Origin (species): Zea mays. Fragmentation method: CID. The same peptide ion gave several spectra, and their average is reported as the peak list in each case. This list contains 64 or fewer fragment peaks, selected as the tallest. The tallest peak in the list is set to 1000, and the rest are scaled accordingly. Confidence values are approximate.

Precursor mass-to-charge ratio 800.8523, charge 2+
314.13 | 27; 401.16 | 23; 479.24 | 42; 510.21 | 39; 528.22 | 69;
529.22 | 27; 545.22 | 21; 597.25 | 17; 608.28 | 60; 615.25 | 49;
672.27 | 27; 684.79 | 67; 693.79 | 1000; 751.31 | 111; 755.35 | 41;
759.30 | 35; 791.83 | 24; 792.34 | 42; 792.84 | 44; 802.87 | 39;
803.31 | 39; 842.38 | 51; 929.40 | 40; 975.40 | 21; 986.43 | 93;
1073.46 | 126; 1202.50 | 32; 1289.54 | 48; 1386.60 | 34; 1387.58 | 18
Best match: VDPSESGSSFESTGSK
Confidence: near certain
Modified residues: none | Monoisotopic mass: 1599.6900 Da | Share of listed intensity explained: 97% | Cleavages seen: 11 of 15
Ion assignments:
314.13 PSE internal
401.16 PSES internal
479.24 y5
510.21 b5-H2O
528.22 b5
529.22 b5 13C
545.22 PSESGS internal
597.25 b6-H2O
608.28 y6
615.25 b6
672.27 b7
684.79 y14-H2O(2+)
693.79 y14(2+)
751.31 y15(2+)
755.35 y7
759.30 b8
791.83 precursor-H2O(2+)
792.34 precursor-NH3(2+)
792.84 precursor-NH3(2+) 13C
842.38 y8
929.40 y9
975.40 b10-H2O
986.43 y10
1073.46 y11
1202.50 y12
1289.54 y13
1386.60 y14
1387.58 y14 13C